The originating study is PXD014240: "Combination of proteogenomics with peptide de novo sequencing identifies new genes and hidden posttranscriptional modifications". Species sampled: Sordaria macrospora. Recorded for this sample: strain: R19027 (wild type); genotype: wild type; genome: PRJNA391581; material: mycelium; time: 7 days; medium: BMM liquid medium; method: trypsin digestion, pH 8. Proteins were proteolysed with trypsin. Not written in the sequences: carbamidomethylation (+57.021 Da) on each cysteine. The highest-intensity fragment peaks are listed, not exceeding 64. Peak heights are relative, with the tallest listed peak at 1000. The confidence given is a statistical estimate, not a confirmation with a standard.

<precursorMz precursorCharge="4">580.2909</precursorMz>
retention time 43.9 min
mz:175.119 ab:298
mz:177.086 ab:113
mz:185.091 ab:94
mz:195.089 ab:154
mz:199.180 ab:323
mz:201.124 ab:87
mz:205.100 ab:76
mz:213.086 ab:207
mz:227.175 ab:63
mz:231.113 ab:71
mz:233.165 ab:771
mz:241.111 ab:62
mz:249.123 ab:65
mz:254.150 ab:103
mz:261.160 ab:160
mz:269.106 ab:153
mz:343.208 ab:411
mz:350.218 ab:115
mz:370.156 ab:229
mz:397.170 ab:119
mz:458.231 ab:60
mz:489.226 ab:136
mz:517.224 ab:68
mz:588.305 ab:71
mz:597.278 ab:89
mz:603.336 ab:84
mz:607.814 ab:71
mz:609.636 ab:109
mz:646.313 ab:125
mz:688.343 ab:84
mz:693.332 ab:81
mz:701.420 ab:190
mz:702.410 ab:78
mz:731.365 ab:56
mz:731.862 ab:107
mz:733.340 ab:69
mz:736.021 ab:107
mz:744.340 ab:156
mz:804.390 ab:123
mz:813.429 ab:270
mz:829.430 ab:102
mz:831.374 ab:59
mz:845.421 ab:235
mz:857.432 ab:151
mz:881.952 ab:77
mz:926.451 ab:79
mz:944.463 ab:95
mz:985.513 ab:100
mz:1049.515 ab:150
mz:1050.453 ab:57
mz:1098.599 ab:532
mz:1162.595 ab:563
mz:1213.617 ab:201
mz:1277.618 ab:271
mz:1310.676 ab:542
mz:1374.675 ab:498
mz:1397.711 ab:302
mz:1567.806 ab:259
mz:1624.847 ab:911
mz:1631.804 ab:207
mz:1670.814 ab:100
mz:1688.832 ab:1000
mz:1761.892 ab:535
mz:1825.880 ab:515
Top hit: IFTMHGGLSPDLNSM(ox)EQIRR
P(correct): 99%
Alternatives: -
Mods: oxidation on M15
Calculated mass: 2317.1307 Da
Mass error: +1.6 ppm
Matched intensity: 59%
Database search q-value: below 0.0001
Source protein: Serine/threonine-protein phosphatase (SMACR_00134, A0A8S8ZSG0)
Residues the ladder does not order: I1-F2, T3-M4, N13-R19
Assignments:
mz:175.119 ab:298 [y1]
mz:177.086 ab:113 [unknown]
mz:185.091 ab:94 [unknown]
mz:195.089 ab:154 [unknown]
mz:199.180 ab:323 [unknown]
mz:201.124 ab:87 [unknown]
mz:205.100 ab:76 [unknown]
mz:213.086 ab:207 [unknown]
mz:227.175 ab:63 [unknown]
mz:231.113 ab:71 [unknown]
mz:233.165 ab:771 [a2]
mz:241.111 ab:62 [unknown]
mz:249.123 ab:65 [unknown]
mz:254.150 ab:103 [unknown]
mz:261.160 ab:160 [b2]
mz:269.106 ab:153 [unknown]
mz:343.208 ab:411 [unknown]
mz:350.218 ab:115 [unknown]
mz:370.156 ab:229 [TMH internal]
mz:397.170 ab:119 [unknown]
mz:458.231 ab:60 [unknown]
mz:489.226 ab:136 [unknown]
mz:517.224 ab:68 [FTMH internal]
mz:588.305 ab:71 [unknown]
mz:597.278 ab:89 [unknown]
mz:603.336 ab:84 [unknown]
mz:607.814 ab:71 [unknown]
mz:609.636 ab:109 [unknown]
mz:646.313 ab:125 [unknown]
mz:688.343 ab:84 [unknown]
mz:693.332 ab:81 [unknown]
mz:701.420 ab:190 [unknown]
mz:702.410 ab:78 [unknown]
mz:731.365 ab:56 [y12^2]
mz:731.862 ab:107 [unknown]
mz:733.340 ab:69 [unknown]
mz:736.021 ab:107 [unknown]
mz:744.340 ab:156 [b7]
mz:804.390 ab:123 [unknown]
mz:813.429 ab:270 [unknown]
mz:829.430 ab:102 [unknown]
mz:831.374 ab:59 [unknown]
mz:845.421 ab:235 [unknown]
mz:857.432 ab:151 [b8]
mz:881.952 ab:77 [unknown]
mz:926.451 ab:79 [b9-H2O]
mz:944.463 ab:95 [b9]
mz:985.513 ab:100 [y8-CH4SO]
mz:1049.515 ab:150 [y8]
mz:1050.453 ab:57 [unknown]
mz:1098.599 ab:532 [y9-CH4SO]
mz:1162.595 ab:563 [y9]
mz:1213.617 ab:201 [y10-CH4SO]
mz:1277.618 ab:271 [y10]
mz:1310.676 ab:542 [y11-CH4SO]
mz:1374.675 ab:498 [y11]
mz:1397.711 ab:302 [y12-CH4SO]
mz:1567.806 ab:259 [y14-CH4SO]
mz:1624.847 ab:911 [unknown]
mz:1631.804 ab:207 [y14]
mz:1670.814 ab:100 [y15-H2O]
mz:1688.832 ab:1000 [y15]
mz:1761.892 ab:535 [y16-CH4SO]
mz:1825.880 ab:515 [y16]
Likely co-fragmented peptide: LILVHIESTSSTDPAR, 3+, precursor 580.32. Ions: b2 227.175, y3 343.208, y4 458.231, y6 646.313, y7 733.340